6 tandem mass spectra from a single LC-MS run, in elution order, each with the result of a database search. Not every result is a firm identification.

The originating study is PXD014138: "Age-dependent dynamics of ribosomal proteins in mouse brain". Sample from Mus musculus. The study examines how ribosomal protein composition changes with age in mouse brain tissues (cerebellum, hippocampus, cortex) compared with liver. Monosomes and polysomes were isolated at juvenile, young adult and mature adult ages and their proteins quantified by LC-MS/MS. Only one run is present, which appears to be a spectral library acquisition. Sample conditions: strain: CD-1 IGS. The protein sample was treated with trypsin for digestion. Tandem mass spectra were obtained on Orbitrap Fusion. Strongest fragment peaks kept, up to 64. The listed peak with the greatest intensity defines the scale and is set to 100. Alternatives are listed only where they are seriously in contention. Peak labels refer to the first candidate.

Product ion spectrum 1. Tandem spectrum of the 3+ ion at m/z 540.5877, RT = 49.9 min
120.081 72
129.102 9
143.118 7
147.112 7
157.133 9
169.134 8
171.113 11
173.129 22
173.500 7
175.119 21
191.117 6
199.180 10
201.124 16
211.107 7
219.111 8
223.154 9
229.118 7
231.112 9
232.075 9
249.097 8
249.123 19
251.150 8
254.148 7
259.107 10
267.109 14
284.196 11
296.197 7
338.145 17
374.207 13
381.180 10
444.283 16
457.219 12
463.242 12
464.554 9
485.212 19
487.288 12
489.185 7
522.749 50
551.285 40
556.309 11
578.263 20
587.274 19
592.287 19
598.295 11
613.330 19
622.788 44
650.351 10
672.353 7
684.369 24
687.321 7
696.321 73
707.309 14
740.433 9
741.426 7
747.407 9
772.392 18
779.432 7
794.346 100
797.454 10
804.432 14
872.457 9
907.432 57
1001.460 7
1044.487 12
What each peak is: y1 (175.119); y3 (463.242); y4 (592.287); y5 (707.309); y6 (794.346); y7 (907.432); y8 (1044.487); y8++ (522.749); y9++ (587.274); y10++ (622.788); y11++ (696.321); y11+++ (464.554); b2 (229.118); b8++ (457.219); y9-H2O++ (578.263); y11-H2O++ (687.321); b2-H2O (211.107); a2 (201.124); internal-FA-CO (191.117); internal-FA (219.111); internal-HI-CO (223.154); internal-EH-H2O (249.097); internal-HI (251.150); internal-EH (267.109); internal-AEH (338.145); internal-FAEH (485.212); immonium F (120.081)
Putative peptide: (fo)-TVFAEHISDEC(cam)KR - 75%; else T(fo)VFAEHISDEC(cam)KR - 10%; else none of these - 15%
Taxon: Mus musculus

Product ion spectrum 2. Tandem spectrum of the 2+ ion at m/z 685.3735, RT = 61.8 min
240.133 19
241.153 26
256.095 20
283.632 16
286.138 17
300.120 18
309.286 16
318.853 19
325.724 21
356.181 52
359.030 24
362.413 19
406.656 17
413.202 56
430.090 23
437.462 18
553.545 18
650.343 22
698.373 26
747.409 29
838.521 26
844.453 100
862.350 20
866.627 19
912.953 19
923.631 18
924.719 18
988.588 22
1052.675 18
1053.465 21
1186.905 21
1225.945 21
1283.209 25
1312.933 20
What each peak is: y5 (650.343); y6 (747.409); y7 (844.453); b2 (241.153); b3 (356.181); b4 (413.202); internal-LDG (286.138)
Putative peptide: (fo)-VLDGIPPPYDKK - 90%
Bonds covered: 6 of 11
Order not shown by the fragments: V1-L2, P8-K12

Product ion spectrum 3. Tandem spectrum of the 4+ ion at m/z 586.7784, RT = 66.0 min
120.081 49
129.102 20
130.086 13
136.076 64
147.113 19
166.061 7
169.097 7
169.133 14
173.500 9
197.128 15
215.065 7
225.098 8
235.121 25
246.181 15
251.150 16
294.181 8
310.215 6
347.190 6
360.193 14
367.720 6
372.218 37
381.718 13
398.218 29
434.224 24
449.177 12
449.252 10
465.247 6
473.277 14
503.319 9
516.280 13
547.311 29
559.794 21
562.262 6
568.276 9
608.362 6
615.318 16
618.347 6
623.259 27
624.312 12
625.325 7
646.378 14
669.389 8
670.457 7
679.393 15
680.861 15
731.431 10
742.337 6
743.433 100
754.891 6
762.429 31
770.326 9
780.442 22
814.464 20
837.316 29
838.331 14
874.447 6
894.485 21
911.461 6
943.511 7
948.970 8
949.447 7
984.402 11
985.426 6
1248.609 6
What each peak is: y1 (147.113); y2 (246.181); y4 (503.319); y5 (618.347); y6 (731.431); y7 (894.485); y8++ (516.280); y9++ (559.794); y10++ (624.312); y11++ (680.861); b2 (215.065); b4 (449.177); b5 (562.262); b7 (837.316); b8 (984.402); b16++ (985.426); y1-H2O (129.102); y1-NH3 (130.086); y10-H2O++ (615.318); internal-PHLC(cam)D (623.259); internal-PHLC(cam)DF (770.326); immonium F (120.081); immonium Y (136.076)
Putative peptide: (fo)-ADPHLC(cam)DFLESHYLDKEVK - 85%; else none of these - 15%
Bonds covered: 15 of 18
Order not shown by the fragments: A1-D2, P3-H4, C6-D7

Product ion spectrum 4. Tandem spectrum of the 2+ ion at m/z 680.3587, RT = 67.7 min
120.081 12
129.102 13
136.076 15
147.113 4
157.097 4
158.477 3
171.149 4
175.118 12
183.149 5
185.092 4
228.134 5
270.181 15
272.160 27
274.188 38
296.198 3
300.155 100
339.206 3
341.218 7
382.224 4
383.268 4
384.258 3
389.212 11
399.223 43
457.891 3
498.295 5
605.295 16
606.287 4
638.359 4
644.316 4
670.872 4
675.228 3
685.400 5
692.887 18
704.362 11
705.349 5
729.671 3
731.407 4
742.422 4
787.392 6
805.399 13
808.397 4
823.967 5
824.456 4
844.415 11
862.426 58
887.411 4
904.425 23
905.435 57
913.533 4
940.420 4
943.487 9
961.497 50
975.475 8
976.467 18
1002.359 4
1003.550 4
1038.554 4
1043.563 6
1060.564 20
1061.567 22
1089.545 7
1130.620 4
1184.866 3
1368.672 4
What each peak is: y1 (175.118); y2 (274.188); y3 (389.212); y5 (605.295); y6 (704.362); y7 (805.399); y8 (862.426); y9 (961.497); y10 (1060.564); b3 (300.155); b4 (399.223); b5 (498.295); y7-H2O (787.392); y8-H2O (844.415); y9-H2O (943.487); b7-H2O (638.359); a3 (272.160); internal-VG-CO (129.102); internal-VG (157.097); internal-AVV (270.181); y10 iso1 (1061.567)
Putative peptide: (fo)-TAVVVGTVTDDVR - 85%; else none of these - 15%
Bonds covered: 9 of 12
Taxon: Mus musculus
Order not shown by the fragments: T1-V3, T9-D10

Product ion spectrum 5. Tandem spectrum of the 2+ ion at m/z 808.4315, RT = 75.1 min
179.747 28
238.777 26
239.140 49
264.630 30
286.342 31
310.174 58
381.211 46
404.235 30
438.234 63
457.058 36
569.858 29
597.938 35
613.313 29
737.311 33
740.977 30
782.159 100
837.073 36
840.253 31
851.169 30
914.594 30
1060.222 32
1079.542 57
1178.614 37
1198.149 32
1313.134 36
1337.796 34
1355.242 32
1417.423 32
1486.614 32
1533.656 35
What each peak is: y10 (1079.542); y11 (1178.614); b2 (239.140); b3 (310.174); b4 (381.211); b5 (438.234)
Putative peptide: (fo)-LPAAGVGDMVMATVKK - 40%; else none of these - 60%

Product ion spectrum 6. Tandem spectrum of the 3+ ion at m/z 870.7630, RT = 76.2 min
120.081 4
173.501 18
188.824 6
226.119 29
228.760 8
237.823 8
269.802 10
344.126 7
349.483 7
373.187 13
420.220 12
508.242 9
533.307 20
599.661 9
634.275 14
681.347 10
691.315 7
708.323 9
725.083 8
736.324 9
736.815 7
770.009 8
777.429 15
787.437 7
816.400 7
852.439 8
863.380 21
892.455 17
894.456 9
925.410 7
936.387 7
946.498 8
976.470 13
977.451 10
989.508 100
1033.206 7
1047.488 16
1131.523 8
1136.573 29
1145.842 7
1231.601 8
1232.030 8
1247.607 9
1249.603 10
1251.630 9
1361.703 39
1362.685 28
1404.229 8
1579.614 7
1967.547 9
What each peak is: y4 (420.220); y5 (533.307); y7 (777.429); y8 (892.455); y9 (989.508); y10 (1136.573); y12 (1361.703); y12++ (681.347); b6 (634.275); b8 (863.380); b9 (976.470); b10 (1047.488); b12 (1249.603); y11-NH3 (1247.607); b11-NH3 (1131.523); b12-H2O (1231.601); internal-PQ (226.119); internal-PDM (344.126); internal-PQF (373.187); immonium F (120.081)
Putative peptide: GHN(-nh3)GWVTQIATTPQFPDMILSASR - 35%; else none of these - 65%